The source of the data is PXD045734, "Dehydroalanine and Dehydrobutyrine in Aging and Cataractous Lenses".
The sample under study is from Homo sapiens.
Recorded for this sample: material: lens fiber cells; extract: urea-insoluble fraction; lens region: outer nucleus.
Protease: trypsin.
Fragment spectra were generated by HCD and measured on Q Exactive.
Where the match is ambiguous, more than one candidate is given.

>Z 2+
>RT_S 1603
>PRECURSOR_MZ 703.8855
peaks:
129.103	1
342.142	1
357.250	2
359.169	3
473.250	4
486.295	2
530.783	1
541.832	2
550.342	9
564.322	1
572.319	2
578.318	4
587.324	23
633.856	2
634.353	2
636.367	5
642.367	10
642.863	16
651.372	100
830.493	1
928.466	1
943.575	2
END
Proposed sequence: SDRLM[Carbamidomethyl]SFRPIK
Confidence in the match: outside chance
Neutral mass: 1405.756 Da
Assigned peaks: 129.103 y1-H2O, 342.142 b3-NH3, 357.250 y3, 359.169 b3, 651.372 y10-H2O²⁺